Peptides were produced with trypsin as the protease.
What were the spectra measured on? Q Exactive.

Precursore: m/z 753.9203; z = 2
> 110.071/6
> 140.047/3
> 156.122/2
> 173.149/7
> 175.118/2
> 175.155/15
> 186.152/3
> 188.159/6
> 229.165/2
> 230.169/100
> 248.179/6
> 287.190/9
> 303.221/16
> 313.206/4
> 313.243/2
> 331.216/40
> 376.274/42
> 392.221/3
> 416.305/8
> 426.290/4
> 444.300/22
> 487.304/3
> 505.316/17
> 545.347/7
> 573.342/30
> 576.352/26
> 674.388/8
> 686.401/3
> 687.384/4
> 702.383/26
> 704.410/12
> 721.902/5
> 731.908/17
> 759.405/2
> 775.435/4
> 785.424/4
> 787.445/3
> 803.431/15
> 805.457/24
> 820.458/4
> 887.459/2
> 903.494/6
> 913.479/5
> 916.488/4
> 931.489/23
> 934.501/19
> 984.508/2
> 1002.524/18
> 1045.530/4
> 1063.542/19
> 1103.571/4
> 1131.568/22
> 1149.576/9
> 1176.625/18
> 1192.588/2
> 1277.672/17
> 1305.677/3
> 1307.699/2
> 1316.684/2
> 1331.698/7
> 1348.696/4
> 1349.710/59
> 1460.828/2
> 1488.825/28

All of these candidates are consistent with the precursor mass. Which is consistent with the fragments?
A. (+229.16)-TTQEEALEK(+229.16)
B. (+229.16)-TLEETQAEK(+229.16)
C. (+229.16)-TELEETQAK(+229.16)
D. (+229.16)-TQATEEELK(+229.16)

B. b and y ions matched: 6 for A, 16 for B, 8 for C and 4 for D.

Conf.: high
Peaks accounted for: {"y(1)": 376.274, "y(2)": 505.316, "y(3)": 576.352, "y(4)": 704.410, "y(5)": 805.457, "y(6)": 934.501, "y(7)": 1063.542, "y(8)": 1176.625, "b(1)": 331.216, "b(2)": 444.300, "b(3)": 573.342, "b(4)": 702.383, "b(5)": 803.431, "b(6)": 931.489, "b(7)": 1002.524, "b(8)": 1131.568, "y(2)-18": 487.304, "y(4)-18": 686.401, "y(4)-17": 687.384, "y(5)-18": 787.445, "y(6)-18": 916.488, "y(7)-18": 1045.530, "b(2)-18": 426.290, "b(5)-18": 785.424, "b(6)-18": 913.479, "b(7)-18": 984.508, "a(1)": 303.221, "a(2)": 416.305, "a(3)": 545.347, "a(4)": 674.388, "a(5)": 775.435, "a(6)": 903.494, "a(8)": 1103.571, "tag ion": 230.169}